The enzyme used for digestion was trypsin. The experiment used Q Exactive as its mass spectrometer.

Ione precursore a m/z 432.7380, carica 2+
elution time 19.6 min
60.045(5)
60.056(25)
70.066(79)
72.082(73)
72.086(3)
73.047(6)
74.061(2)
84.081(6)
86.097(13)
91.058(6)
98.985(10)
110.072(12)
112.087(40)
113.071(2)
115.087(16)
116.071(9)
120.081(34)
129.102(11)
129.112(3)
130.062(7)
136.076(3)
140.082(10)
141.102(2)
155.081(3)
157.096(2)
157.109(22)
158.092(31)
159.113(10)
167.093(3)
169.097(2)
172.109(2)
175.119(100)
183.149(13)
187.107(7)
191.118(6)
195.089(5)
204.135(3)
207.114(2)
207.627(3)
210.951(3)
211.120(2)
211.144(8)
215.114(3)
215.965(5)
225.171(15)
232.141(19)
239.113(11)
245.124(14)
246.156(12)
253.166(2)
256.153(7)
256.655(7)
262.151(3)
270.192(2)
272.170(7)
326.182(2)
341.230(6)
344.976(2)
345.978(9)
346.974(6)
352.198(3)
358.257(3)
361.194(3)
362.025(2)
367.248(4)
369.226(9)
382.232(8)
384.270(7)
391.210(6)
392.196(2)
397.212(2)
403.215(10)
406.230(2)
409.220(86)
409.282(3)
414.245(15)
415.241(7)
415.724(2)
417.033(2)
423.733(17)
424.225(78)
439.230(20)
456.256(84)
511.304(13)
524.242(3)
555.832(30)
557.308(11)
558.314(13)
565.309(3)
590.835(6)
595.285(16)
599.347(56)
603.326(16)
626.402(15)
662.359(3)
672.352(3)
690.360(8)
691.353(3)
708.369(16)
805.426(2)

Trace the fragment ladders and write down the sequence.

The 2+ precursor ion, m/z 432.7380, has neutral mass 863.461 Da.

y series, read from the C-terminus, starting from water plus a proton (19.018):
y1 175.119: +156.101 = R
y2 262.151: +87.032 = S
y3 409.220: +147.069 = F
y4 524.242: +115.022 = D
y5 595.285: +71.043 = A
y6 708.369: +113.084 = L/I
From the final y ion to the full peptide (MH+): 156.10 = R

Series: b; read from: N-terminus; start: a proton (1.007):
b2 270.192: +269.185 = a gap that could be L/I + R
b3 341.230: +71.038 = A
b4 456.256: +115.026 = D
b5 603.326: +147.070 = F
b6 690.360: +87.034 = S
From the final b ion to the whole peptide (MH+ minus water): 156.10 = R

The match is the peptide RLADFSR. Its calculated mass is 863.461 Da. The steps do not tell L from I, so the letters chosen there are not shown by the ladders.

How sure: 0.99
Fragment matches:
60.05	imm S
86.10	imm L/I
112.09	imm R-NH3
120.08	imm F
129.11	a1
157.11	y1-H2O
158.09	y1-NH3
175.12	y1
245.12	y2-NH3
253.17	b2-NH3
262.15	y2
270.19	b2
341.23	b3
391.21	y3-H2O
392.20	y3-NH3
409.22	y3
423.73	parent-H2O++
424.23	parent-NH3++
439.23	b4-NH3
456.26	b4
524.24	y4
595.29	y5
603.33	b5
662.36	a6
672.35	b6-H2O
690.36	b6
708.37	y6